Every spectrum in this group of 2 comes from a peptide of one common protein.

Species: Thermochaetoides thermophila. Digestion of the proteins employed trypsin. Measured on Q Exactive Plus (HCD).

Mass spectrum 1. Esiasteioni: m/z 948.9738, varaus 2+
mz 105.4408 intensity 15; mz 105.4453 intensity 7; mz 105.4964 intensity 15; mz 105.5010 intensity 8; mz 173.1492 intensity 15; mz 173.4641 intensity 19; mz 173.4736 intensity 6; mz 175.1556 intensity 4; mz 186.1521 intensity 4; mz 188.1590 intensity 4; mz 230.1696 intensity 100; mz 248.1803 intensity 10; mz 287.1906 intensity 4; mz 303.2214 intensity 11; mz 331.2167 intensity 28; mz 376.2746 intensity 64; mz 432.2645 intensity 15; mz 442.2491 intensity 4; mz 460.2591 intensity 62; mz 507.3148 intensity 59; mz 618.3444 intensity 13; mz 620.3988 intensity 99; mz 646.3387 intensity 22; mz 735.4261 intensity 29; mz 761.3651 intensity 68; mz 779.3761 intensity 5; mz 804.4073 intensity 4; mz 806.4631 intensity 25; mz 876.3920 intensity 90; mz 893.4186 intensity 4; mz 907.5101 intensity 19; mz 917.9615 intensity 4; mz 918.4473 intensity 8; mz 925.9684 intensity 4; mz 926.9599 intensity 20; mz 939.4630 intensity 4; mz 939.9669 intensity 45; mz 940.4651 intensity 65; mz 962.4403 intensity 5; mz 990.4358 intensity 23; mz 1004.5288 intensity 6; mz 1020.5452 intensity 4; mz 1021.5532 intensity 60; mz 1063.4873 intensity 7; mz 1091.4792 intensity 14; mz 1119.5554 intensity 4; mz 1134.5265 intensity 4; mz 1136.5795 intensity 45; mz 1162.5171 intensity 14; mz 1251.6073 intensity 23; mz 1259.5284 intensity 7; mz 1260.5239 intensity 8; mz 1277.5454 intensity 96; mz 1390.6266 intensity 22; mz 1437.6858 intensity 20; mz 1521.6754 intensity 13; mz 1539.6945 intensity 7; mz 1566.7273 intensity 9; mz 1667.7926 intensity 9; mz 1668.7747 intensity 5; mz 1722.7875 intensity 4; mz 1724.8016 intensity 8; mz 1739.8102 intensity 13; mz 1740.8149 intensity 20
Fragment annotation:
tag ion 230.1696
a1 303.2214
b1 331.2167
y1 376.2746
a2 432.2645
b2-H2O 442.2491
b2 460.2591
y2 507.3148
a3 618.3444
y3 620.3988
b3 646.3387
y4 735.4261
b4 761.3651
y5 806.4631
b5 876.3920
y6 907.5101
parent-H2O++ 939.9669
parent-NH3++ 940.4651
a6 962.4403
b6 990.4358
y7-NH3 1004.5288
y7 1021.5532
a7 1063.4873
b7 1091.4792
y8-NH3 1119.5554
a8 1134.5265
y8 1136.5795
b8 1162.5171
y9 1251.6073
b9-H2O 1259.5284
b9-NH3 1260.5239
b9 1277.5454
b10 1390.6266
y10 1437.6858
b11 1521.6754
y11 1566.7273
Sequence: (tmt)-TEWDDNTADIMK(tmt), firm, 99%

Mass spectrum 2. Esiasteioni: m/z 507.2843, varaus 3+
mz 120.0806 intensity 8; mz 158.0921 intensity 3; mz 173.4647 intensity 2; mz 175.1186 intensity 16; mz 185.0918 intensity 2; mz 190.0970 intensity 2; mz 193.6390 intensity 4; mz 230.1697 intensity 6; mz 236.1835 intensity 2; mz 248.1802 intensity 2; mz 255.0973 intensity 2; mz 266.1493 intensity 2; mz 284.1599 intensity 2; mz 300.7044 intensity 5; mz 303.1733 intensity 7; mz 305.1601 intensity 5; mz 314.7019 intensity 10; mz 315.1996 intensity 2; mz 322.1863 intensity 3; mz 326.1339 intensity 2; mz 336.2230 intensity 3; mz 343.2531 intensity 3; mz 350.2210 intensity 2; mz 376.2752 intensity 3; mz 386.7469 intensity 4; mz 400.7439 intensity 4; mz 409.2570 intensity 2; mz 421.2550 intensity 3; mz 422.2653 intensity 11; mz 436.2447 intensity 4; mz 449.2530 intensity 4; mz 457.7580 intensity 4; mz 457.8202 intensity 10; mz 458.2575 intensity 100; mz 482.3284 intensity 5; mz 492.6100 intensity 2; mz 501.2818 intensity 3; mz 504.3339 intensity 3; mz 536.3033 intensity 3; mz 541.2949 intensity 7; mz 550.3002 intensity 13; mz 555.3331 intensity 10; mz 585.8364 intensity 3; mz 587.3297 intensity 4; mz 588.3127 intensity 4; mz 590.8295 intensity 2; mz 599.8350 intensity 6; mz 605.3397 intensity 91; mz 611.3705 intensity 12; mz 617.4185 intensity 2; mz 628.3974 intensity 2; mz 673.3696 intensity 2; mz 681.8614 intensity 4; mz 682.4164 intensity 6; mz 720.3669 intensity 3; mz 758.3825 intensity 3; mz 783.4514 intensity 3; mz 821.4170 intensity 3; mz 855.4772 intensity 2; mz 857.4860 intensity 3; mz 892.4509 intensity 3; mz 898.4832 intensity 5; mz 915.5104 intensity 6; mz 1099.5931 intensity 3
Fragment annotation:
imm F 120.0806
y1-NH3 158.0921
y1 175.1186
PS internal 185.0918
b1++ 193.6390
tag ion 230.1697
PSV-H2O internal 266.1493
PSV internal 284.1599
y5++ 303.1733
y2-NH3 305.1601
b3++ 314.7019
y2 322.1863
b4++ 350.2210
b5++ 400.7439
y3 421.2550
b6-H2O++ 449.2530
b6++ 458.2575
b2-NH3 482.3284
parent-H2O+++ 501.2818
b8-H2O++ 541.2949
b8++ 550.3002
y5-H2O 587.3297
y5-NH3 588.3127
b9-H2O++ 590.8295
b9++ 599.8350
y5 605.3397
b3-NH3 611.3705
b3 628.3974
b10++ 673.3696
y6 720.3669
b5-NH3 783.4514
y7 821.4170
y8 892.4509
b6-NH3 898.4832
b6 915.5104
b8 1099.5931
Sequence: (tmt)-RLEATDPSVFR, firm, 99%

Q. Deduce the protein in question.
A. Large ribosomal subunit protein mL38 (CTHT_0028920, G0S7V2, Chaetomium thermophilum).

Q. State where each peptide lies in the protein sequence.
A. RLEATDPSVFR (149-159), TEWDDNTADIMK (433-444).

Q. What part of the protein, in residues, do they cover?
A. 23 of 499 residues covered (5%).